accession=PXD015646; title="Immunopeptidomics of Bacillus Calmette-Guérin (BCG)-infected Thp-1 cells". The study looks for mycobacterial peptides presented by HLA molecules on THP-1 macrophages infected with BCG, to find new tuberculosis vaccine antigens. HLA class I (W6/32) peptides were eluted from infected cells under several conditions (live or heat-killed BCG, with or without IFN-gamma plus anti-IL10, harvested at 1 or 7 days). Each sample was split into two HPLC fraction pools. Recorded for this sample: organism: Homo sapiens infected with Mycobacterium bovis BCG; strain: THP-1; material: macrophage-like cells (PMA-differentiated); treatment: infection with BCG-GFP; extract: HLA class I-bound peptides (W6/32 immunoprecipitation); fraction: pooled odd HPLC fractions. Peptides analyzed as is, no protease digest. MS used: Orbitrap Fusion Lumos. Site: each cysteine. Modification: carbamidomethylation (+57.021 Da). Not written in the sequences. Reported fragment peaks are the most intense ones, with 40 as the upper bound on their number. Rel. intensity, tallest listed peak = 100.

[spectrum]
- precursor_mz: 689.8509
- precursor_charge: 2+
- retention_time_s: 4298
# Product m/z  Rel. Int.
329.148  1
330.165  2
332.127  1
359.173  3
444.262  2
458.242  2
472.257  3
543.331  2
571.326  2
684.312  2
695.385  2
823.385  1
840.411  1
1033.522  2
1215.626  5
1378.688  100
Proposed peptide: [Gln->pyro-Glu]-QGRLMDRPIFY (90%)
Elemental formula: C63H95N17O16S
Theoretical neutral mass: 1377.6863 Da
Intensity explained: 82%
Protein match: N-acetylgalactosamine-6-sulfatase (GALNS, P34059)
Residues: 374-384
Precursor neutral mass: 1377.687 Da
Stretches of unproven order: Q1-D6, P8-I9, F10-Y11
Interpreted peaks: 329.15 y2; 684.31 b6; 695.39 y5; 823.39 b7-17; 840.41 b7; 1033.52 b9-17; 1378.69 parent